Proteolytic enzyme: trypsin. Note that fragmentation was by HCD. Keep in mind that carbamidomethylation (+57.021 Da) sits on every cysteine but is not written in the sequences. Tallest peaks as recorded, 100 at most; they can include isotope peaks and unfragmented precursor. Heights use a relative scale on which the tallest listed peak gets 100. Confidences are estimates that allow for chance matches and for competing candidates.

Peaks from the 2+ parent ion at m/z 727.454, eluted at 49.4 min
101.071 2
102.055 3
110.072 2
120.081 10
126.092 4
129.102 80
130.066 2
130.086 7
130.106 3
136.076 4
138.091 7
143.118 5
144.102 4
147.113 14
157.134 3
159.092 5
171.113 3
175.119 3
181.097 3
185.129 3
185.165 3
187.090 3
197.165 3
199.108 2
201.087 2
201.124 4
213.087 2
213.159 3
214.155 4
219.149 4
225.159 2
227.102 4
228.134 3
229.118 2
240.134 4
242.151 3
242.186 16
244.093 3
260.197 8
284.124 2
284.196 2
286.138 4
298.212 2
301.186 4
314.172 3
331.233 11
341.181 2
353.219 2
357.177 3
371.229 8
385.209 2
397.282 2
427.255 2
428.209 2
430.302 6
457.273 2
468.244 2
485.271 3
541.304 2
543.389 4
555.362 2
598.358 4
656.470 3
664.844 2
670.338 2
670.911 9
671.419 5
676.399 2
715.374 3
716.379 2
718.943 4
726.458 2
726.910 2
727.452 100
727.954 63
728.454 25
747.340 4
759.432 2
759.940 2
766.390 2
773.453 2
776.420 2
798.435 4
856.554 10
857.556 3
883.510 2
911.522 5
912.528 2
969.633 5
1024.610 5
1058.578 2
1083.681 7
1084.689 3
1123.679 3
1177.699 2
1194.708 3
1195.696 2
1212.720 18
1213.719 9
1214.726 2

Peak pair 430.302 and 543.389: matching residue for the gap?
Subtraction gives 113.087, which matches the residue mass of leucine or isoleucine (L/I) (113.084).

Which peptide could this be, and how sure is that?
* LKENLEALLVALK (confidence 99%)

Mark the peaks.
102.055 imm(E); 129.102 y1-H2O; 130.086 y1-NH3; 130.106 y1-H2O M+1; 147.113 y1; 225.159 b2-NH3; 242.186 b2; 260.197 y2; 284.196 int LVA; 298.212 int ALL; 314.172 int LEA; 331.233 y3; 353.219 b3-H2O; 357.177 int ENL; 371.229 b3; 397.282 int ALLV; 427.255 int LEAL; 430.302 y4; 457.273 a4; 468.244 b4-NH3; 485.271 b4; 543.389 y5; 598.358 b5; 656.470 y6; 670.911 y12 2+; 671.419 y12 2+ M+1; 718.943 p-NH3 2+; 727.452 p 2+; 727.954 p 2+ M+1; 728.454 p 2+ M+2; 798.435 b7; 856.554 y8; 857.556 y8 M+1; 911.522 b8; 912.528 b8 M+1; 969.633 y9; 1024.610 b9; 1083.681 y10; 1084.689 y10 M+1; 1123.679 b10; 1194.708 b11; 1195.696 y11-NH3; 1212.720 y11; 1213.719 y11 M+1; 1214.726 y11 M+2

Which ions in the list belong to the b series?
b2, b3, b4, b5, b7, b8, b9, b10 and b11.

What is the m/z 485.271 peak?
Ion b4 is the peak at m/z 485.271: the first 4 residues (LKEN), charge 1+.